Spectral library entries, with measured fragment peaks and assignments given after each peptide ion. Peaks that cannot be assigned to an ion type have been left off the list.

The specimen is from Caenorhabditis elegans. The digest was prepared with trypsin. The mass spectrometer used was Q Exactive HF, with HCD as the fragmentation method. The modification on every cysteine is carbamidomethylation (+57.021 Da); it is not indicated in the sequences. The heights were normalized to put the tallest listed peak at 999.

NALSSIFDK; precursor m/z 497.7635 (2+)
84.081 : 96 imm. K-NH3
86.097 : 999 imm. L/I
87.055 : 167 a1
88.039 : 303 imm. D
120.081 : 122 imm. F
129.102 : 122 y1-H2O
130.086 : 76 y1-NH3
147.113 : 176 y1
157.134 : 92 internal AL-CO
158.092 : 877 a2
169.060 : 22 b2-NH3
173.129 : 67 internal LS-CO
185.129 : 54 internal AL
186.087 : 554 b2
201.123 : 56 internal LS
262.140 : 184 y2
270.145 : 108 internal LSS-H2O
271.177 : 17 a3
281.160 : 23 b3-H2O
282.144 : 81 b3-NH3
288.156 : 96 internal LSS
299.172 : 198 b3
369.176 : 21 b4-NH3
376.186 : 19 internal IFD
409.208 : 311 y3
435.223 : 20 internal SSIF
522.293 : 63 y4
609.323 : 122 y5
696.357 : 508 y6
809.441 : 340 y7
880.480 : 28 y8
Assignment confidence: 0.99

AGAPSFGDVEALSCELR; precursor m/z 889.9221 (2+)
185.092 : 172 internal PS
504.209 : 688 internal PSFGD
664.310 : 599 y5
790.378 : 270 y14^2+
790.874 : 296 y14^2+ M+1
848.431 : 601 y7
977.475 : 999 y8
1076.545 : 539 y9
1191.577 : 217 y10
1248.603 : 991 y11
1482.701 : 215 y13
Assignment confidence: 0.99

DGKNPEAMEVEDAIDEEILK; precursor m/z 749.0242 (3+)
201.123 : 384 internal EV-CO
229.118 : 667 internal EV
260.196 : 223 y2
261.089 : 271 internal ME
374.120 : 194 internal DEE
415.192 : 331 b4
486.710 : 316 b9^2+
487.201 : 326 internal IDEE
631.367 : 318 y5
712.324 : 776 b7
746.391 : 999 y6
843.358 : 278 b8
859.474 : 714 y7
930.512 : 318 y8
972.414 : 658 b9
1045.544 : 353 y9
1174.595 : 918 y10
Assignment confidence: 0.99